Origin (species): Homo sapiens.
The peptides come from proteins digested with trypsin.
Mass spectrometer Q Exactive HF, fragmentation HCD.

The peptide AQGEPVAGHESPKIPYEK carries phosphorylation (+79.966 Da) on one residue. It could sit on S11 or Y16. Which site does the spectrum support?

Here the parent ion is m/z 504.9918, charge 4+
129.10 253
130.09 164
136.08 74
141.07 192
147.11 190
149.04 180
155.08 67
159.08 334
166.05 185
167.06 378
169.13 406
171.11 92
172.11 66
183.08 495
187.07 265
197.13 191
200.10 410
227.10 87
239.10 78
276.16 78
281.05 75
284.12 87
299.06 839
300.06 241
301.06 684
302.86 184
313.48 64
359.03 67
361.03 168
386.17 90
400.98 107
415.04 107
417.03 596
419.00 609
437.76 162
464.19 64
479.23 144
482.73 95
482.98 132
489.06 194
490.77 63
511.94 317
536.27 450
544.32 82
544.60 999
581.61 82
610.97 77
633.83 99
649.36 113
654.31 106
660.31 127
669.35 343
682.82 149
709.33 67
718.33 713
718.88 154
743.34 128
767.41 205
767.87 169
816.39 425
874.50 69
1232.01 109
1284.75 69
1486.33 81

Site = S11; peptide = AQGEPVAGHES(+79.97)PKIPYEK. It is S11, and not Y16, that fits y7(2+) at 437.76, y4 at 536.27 and y5 at 649.36.

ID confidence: near certain, 99%
Ions assigned:
  147.11 y1
  276.16 y2
  536.27 y4
  649.36 y5
  874.50 y7
  437.76 y7(2+)
  654.31 y10(2+)
  682.82 y11(2+)
  718.33 y12(2+)
  479.23 y12(3+)
  767.87 y13(2+)
  816.39 y14(2+)
  544.60 y14(3+)
  200.10 b2
  386.17 b4
  129.10 y1-H2O
  130.09 y1-NH3
  633.83 y11-H3PO4(2+)
  669.35 y12-H3PO4(2+)
  709.33 y12-H2O(2+)
  718.88 y13-H3PO4(2+)
  767.41 y14-H3PO4(2+)
  183.08 b2-NH3
  172.11 a2
  159.08 int. GE-CO
  169.13 int. PV-CO
  171.11 int. VA
  187.07 int. GE
  197.13 int. PV
  227.10 int. EP
  284.12 int. GEP
  136.08 imm. Y